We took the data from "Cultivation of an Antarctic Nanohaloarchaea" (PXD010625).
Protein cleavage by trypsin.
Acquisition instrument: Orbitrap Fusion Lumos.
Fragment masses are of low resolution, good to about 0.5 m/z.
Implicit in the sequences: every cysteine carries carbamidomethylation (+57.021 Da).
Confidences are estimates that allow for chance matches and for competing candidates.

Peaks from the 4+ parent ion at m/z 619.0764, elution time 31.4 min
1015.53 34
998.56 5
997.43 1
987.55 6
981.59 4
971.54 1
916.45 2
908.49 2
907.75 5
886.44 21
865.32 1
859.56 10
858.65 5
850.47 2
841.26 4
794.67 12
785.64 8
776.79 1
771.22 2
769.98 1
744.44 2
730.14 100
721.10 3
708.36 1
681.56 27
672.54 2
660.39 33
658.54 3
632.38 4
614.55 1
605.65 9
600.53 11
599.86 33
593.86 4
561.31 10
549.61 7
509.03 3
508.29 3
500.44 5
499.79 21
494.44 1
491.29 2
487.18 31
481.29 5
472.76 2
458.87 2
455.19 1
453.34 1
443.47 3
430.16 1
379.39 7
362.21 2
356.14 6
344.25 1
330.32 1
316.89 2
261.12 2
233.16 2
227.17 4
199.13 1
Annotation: 998.56 -> y9+, 499.79 -> y9++, 599.86 -> y11++ +TV, 681.56 -> y12++ +Y, 730.14 -> y13++ +P, 487.18 -> y13+++, 794.67 -> y14++ +E, 907.75 -> y16++ +PE, 605.65 -> y16+++, 561.31 -> b5+, 660.39 -> b6+ +V, 379.39 -> b7++ +P, 886.44 -> b8+ +E, 1015.53 -> b9+ +E, 508.29 -> b9++, 981.59 -> y9-NH3+, 672.54 -> y12-H2O++, 721.10 -> y13-H2O++, 785.64 -> y14-H2O++, 987.55 -> a9+
Match: AFRGEVPEEPYTVPIGEAVTRR
Match probability: 90%
Lower-ranked matches: n/a
Mods: none | Calculated monoisotopic mass: 2472.2761 Da | Mass error: +0.2 ppm | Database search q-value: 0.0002 | Order taken from the database: A1-E5, T12-V13, P14-R22